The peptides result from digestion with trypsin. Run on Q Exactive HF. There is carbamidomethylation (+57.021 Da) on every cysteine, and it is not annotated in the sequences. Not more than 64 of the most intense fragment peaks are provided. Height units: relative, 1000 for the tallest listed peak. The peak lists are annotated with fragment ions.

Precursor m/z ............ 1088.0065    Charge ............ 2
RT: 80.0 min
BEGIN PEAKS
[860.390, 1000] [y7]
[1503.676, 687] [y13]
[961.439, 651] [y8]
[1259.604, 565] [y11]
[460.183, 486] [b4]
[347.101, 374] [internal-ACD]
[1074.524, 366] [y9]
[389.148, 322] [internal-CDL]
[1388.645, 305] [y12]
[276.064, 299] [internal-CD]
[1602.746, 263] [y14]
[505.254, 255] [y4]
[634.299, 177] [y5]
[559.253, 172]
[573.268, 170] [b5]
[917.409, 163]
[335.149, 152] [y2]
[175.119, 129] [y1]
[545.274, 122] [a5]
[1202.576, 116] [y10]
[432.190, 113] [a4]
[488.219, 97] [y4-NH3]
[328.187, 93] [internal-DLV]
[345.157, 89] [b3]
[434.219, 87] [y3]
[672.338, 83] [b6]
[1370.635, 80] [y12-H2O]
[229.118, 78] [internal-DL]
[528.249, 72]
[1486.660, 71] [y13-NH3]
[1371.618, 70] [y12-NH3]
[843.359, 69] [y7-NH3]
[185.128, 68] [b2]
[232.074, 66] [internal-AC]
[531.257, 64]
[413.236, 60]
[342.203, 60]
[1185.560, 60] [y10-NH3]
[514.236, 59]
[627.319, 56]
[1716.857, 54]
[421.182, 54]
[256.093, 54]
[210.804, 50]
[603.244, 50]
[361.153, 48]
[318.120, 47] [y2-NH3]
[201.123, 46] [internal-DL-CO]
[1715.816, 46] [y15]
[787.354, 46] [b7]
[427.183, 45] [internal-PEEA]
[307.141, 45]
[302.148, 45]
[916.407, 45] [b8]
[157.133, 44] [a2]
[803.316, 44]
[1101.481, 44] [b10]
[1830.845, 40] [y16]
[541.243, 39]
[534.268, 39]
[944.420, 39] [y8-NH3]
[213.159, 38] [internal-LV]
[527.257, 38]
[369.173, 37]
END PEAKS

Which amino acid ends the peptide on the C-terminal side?
R (arginine).

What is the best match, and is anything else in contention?
IACDLVDEGQITPEEAVCR - 99%

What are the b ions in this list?
b2, b3, b4, b5, b6, b7, b8 and b10.

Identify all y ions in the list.
y1, y2, y3, y4, y5, y7, y8, y9, y10, y11, y12, y13, y14, y15 and y16.